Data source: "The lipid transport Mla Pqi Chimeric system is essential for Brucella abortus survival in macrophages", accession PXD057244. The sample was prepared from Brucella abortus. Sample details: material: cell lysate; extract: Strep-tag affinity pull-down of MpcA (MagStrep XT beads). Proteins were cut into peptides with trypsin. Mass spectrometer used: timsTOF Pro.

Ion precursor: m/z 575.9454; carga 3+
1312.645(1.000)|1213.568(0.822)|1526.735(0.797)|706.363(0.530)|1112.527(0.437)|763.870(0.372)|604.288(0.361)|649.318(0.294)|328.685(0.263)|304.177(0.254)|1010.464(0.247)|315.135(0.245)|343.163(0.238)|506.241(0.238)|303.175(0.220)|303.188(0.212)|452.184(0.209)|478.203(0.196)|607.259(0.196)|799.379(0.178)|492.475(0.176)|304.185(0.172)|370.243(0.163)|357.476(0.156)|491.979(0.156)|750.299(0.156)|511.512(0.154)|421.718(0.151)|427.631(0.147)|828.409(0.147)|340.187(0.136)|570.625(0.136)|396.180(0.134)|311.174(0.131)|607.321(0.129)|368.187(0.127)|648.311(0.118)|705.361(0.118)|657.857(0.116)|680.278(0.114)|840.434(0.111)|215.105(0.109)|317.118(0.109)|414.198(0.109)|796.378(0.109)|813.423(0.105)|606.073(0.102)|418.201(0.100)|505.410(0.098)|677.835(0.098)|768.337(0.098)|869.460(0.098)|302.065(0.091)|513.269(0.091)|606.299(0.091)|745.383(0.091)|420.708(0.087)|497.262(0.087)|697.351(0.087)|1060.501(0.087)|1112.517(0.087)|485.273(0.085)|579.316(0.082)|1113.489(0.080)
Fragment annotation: 303.175 -> y2 | 315.135 -> b4 | 343.163 -> internal-GADV | 414.198 -> b5 | 418.201 -> y3 | 420.708 -> y6++ | 485.273 -> a6 | 506.241 -> y8++ | 513.269 -> b6 | 604.288 -> y4 | 648.311 -> y11-NH3++ | 697.351 -> b8-H2O | 706.363 -> y12++ | 763.870 -> y13++ | 799.379 -> y14++ | 1112.527 -> y9 | 1213.568 -> y10 | 1312.645 -> y11 | 1526.735 -> y13
Leading candidate: AGADVVTTGNHVWDQR
Match confidence: near certain, 99%
Modified residues: none
Molecular formula: C73H112N24O25
Calculated mass: 1724.8230 Da
Precursor mass error: -5.0 ppm
Bonds covered: 11 of 15
Taxon: Brucella abortus